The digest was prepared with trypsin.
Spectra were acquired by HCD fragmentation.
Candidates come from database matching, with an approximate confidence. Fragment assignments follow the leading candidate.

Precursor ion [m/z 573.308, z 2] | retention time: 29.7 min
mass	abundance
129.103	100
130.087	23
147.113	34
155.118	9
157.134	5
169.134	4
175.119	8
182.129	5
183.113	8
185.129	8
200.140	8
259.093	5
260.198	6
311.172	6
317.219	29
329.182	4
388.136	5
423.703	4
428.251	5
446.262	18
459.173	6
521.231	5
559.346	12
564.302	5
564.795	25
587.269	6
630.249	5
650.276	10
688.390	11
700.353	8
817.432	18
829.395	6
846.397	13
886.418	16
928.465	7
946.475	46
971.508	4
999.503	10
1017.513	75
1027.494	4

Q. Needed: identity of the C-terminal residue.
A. Lysine, i.e. K.

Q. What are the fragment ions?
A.
  147.113 y1 +K
  260.198 y2 +L
  317.219 y3 +G
  446.262 y4 +E
  559.346 y5 +I
  688.390 y6 +E
  817.432 y7 +E
  946.475 y8 +E
  1017.513 y9 +A
  200.140 b2 +KA
  329.182 b3 +E
  587.269 b5 +EE
  700.353 b6 +I
  829.395 b7 +E
  886.418 b8 +G
  999.503 b9 +L
  129.103 y1-18
  130.087 y1-17
  428.251 y4-18
  928.465 y8-18
  182.129 b2-18
  183.113 b2-17
  311.172 b3-18
  971.508 a9
  564.302 p-18^2
  564.795 p-17^2
  259.093 EE internal
  388.136 EEE internal
  459.173 AEEE internal

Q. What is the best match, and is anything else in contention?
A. KAEEEIEGLK
Assignment confidence: confident, 99%

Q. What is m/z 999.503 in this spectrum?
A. The peak at m/z 999.503 is assigned to b9, which represents the first 9 residues (KAEEEIEGL), charge 1+.

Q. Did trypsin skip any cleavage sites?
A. The enzyme failed to cut after K1, giving a count of 1.